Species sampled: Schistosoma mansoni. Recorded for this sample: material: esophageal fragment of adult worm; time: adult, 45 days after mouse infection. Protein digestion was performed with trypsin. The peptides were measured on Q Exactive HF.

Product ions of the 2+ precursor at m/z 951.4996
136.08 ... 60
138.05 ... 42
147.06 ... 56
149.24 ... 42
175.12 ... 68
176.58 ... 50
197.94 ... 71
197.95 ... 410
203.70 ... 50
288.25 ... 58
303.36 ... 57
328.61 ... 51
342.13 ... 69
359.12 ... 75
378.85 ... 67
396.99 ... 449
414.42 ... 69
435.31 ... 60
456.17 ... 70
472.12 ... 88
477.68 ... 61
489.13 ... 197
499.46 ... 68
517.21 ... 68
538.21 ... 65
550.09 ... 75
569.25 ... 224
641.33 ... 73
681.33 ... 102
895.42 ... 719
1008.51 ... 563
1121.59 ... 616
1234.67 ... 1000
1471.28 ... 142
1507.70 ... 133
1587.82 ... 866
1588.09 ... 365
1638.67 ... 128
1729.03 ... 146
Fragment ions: y1 at 175.12, y7 at 895.42, y8 at 1008.51, y9 at 1121.59, y10 at 1234.67, b5-17 at 538.21, int. PDE at 342.13, int. PDEN at 456.17, int. PDENI at 569.25, immonium Y at 136.08
Top hit: VPDENILLISQYNVER (prob. 0.90)
Formula: C84H136N22O28
Monoisotopic mass: 1900.9894 Da
Error: -2.5 ppm
Backbone bonds with an ion: 5 of 15
Protein match: LLGL domain-containing protein (A0A5K4F378)
Residues: 898-913
Protein's organism: Schistosoma mansoni